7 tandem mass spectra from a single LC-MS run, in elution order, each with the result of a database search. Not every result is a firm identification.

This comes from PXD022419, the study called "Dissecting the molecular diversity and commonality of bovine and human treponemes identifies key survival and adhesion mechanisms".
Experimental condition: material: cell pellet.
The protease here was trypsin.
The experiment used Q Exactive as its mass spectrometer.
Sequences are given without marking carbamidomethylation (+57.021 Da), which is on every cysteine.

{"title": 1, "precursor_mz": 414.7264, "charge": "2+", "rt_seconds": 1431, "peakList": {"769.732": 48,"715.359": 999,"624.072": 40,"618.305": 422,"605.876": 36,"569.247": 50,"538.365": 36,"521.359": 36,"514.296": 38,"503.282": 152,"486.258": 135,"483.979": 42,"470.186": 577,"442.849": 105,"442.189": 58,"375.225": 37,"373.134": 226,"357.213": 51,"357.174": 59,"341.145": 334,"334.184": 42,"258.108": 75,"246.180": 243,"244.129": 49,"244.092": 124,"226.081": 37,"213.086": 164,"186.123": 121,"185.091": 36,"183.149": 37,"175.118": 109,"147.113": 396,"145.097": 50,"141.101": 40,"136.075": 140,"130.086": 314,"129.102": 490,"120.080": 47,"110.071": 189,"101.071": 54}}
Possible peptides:
* IPDQEVK | 0.98
Matched intensity: 79%; Backbone bonds with an ion: 6 of 6; Measured neutral mass: 827.438 Da
Annotation: immonium Q (101.071); y1-H2O (129.102); y1-NH3 (130.086); y1 (147.113); a2 (183.149); int. PD-CO (185.091); int. PD (213.086); int. DQ (244.092); y2 (246.180); int. QE (258.108); int. PDQ (341.145); int. QEV (357.174); y3-H2O (357.213); int. DQE (373.134); y3 (375.225); int. PDQE (470.186); y4-NH3 (486.258); y4 (503.282); y5 (618.305); y6 (715.359)

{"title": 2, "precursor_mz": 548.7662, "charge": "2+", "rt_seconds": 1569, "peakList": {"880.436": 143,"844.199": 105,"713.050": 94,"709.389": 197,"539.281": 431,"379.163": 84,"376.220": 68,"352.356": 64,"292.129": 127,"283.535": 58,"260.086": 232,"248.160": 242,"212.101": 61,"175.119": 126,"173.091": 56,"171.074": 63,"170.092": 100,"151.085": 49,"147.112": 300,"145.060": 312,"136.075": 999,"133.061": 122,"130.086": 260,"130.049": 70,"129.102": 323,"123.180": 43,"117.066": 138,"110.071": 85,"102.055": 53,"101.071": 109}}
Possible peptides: none found
Measured neutral mass: 1095.518 Da

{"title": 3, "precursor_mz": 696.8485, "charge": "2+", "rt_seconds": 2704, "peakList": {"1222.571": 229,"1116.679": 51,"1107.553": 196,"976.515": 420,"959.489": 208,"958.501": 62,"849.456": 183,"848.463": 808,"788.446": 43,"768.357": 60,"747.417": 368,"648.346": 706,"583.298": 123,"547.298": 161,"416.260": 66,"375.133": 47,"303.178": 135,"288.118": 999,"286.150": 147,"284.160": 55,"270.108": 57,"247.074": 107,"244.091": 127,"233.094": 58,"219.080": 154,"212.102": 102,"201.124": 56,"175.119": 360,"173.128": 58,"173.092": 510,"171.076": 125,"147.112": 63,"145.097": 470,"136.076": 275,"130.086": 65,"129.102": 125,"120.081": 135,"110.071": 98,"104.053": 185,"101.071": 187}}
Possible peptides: no reliable match
Measured neutral mass: 1391.682 Da
A peptide near this m/z would explain some peaks: TADMQTVTMIQR (2+), giving b2 (173.092); y1 (175.119); b3 (288.118); y2 (303.178); y3 (416.260); y5 (648.346); y6 (747.417); y7 (848.463)

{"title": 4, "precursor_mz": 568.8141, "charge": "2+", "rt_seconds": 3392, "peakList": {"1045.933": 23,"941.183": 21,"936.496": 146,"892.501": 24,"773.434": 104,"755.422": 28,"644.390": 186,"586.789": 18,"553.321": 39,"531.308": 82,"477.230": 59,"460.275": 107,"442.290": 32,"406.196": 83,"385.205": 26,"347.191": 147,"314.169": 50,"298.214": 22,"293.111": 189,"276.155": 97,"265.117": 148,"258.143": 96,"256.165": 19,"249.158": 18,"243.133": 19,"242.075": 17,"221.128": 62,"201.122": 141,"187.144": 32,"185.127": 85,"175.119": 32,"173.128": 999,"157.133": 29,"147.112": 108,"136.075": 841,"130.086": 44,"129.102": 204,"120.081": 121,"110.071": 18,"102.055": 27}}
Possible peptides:
* TVEFLSLAEK | 0.60
* TEVFLSLAEK | 0.15
The order of two neighbouring residues is in doubt.
Measured neutral mass: 1135.614 Da
Annotation for the first candidate: immonium E (102.055); immonium F (120.081); y1-H2O (129.102); y1-NH3 (130.086); y1 (147.112); int. LA-CO (157.133); a2 (173.128); int. LA (185.127); b2 (201.122); y2-H2O (258.143); y2 (276.155); int. LAE (314.169); y3 (347.191); y4 (460.275); b4 (477.230); y8 (936.496)

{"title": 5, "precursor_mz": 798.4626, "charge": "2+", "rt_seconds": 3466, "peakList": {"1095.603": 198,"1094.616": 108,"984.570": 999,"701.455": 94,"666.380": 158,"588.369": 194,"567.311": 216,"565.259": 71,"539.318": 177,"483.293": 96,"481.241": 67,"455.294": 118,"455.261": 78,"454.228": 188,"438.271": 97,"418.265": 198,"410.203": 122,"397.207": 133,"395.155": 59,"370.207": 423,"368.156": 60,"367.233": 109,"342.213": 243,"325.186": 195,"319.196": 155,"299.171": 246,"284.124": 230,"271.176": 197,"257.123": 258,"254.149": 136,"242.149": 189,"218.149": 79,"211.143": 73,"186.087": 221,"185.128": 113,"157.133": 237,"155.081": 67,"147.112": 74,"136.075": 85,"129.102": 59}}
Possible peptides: no confident match
Measured neutral mass: 1594.911 Da
A peptide near this m/z would explain some peaks: ALGGALQPGEIGIVTAK (2+), giving y1 (147.112); b2 (185.128); y2 (218.149); b3 (242.149); b4 (299.171); y3 (319.196); b5 (370.207); y4 (418.265); b6 (483.293); y6 (588.369); y7 (701.455); y10 (984.570)

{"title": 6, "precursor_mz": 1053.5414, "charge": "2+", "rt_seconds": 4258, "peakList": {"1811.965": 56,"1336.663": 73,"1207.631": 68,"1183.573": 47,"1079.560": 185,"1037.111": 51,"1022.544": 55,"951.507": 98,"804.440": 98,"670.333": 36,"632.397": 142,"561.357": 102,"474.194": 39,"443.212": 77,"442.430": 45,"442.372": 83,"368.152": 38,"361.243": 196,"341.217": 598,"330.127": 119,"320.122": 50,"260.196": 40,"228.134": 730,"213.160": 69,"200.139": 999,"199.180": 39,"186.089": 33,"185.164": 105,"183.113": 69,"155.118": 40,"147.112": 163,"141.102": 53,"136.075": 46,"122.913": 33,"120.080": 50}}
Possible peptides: unassigned
Measured neutral mass: 2105.068 Da
A peptide near this m/z would explain some peaks: NILVDDVEQGAFGDATVTLK (2+), giving y1 (147.112); b2 (228.134); y2 (260.196); b3 (341.217); y3 (361.243); y5 (561.357); y6 (632.397); y12 (1207.631)

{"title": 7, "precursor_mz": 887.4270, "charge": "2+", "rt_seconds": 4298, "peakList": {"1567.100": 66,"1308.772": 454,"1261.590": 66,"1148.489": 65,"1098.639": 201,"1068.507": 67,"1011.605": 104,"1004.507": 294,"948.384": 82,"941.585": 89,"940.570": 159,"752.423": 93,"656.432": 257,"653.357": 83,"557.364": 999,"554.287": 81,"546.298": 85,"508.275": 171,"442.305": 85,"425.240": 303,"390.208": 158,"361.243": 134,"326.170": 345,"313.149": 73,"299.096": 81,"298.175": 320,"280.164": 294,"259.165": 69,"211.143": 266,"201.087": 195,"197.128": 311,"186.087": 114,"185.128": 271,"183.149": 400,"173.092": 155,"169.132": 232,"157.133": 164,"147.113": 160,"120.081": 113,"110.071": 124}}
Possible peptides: not identified
Measured neutral mass: 1772.839 Da